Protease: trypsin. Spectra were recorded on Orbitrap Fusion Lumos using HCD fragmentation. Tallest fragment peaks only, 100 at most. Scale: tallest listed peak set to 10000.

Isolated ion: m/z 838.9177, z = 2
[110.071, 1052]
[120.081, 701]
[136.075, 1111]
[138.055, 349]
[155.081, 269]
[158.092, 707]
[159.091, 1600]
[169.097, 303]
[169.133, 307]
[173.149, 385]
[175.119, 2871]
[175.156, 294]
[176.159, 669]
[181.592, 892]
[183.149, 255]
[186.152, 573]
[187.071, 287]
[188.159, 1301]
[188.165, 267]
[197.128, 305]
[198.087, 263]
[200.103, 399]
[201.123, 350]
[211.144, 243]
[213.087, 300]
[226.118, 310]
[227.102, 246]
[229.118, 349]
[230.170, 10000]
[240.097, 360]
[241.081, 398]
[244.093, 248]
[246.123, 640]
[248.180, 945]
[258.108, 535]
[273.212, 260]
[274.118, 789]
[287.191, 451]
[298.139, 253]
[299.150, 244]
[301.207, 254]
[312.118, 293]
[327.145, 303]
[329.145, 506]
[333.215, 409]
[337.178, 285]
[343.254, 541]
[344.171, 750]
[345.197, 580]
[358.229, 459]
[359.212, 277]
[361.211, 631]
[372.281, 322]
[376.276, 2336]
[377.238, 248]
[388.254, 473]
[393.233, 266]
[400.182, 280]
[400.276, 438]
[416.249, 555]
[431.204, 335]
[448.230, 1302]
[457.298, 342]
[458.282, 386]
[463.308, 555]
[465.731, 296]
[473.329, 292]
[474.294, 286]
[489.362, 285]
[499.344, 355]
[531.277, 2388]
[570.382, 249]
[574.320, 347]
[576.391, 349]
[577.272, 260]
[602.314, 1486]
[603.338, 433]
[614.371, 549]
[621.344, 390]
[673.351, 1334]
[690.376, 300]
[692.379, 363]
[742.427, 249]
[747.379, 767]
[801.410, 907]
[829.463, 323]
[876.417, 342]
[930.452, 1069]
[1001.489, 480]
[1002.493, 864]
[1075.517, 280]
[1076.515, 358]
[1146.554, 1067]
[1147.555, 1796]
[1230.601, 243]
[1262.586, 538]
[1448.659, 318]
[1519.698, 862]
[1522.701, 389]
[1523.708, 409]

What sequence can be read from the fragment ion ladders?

The precursor sits at m/z 838.9177 with charge 2+, so the neutral mass is 1675.821 Da.

y series (read from the C-terminus; start 19.018, water plus a proton):
y1 175.119: +156.101 = R
y3 448.230: +273.111 = a gap that may be C(+57.02) + L/I, or S + W (this step gives no order)
y4 577.272: +129.042 = E
y6 747.379: +170.107 = a gap that may be A + V, or G + L/I (this step gives no order)
y7 876.417: +129.038 = E
y9 1075.517: +199.100 = a gap that may be A + Q (this step gives no order)
y10 1146.554: +71.037 = A
Remaining mass between the last y ion and MH+: 530.27 = a gap that may be D + W, after taking off the terminal +229.16 (this step gives no order)

b-ion ladder, read starting at the N-terminus, from a single proton (1.007):
b1 416.249: +415.242 = W with the terminal +229.16
b2 531.277: +115.028 = D
b3 602.314: +71.037 = A
b4 673.351: +71.037 = A
b5 801.410: +128.059 = Q
b6 930.452: +129.042 = E
b7 1001.489: +71.037 = A

The complement of y 577.272 lies 99.07 from b 1001.489: V

What the steps support is (+229.16)-WDAAQEAVE[273.111]R; they leave the rest open.

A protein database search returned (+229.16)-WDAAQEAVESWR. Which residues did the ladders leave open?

273.111 = SW (calculated 273.111)
The whole peptide comes to 1675.816 Da, against 1675.821 measured.

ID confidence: near certain, 99%
Marked peaks:
y1-17: 158.09
imm W: 159.09
y1: 175.12
tag ion: 230.17
DAA internal: 258.11
AQE internal: 329.15
y2-17: 344.17
a1: 388.25
AAQE internal: 400.18
b1: 416.25
y3-17: 431.20
y3: 448.23
b2: 531.28
a3: 574.32
y4: 577.27
b3: 602.31
b4: 673.35
y6: 747.38
b5: 801.41
y7: 876.42
b6: 930.45
b7: 1001.49
y9: 1075.52
y9 iso1: 1076.52
y10: 1146.55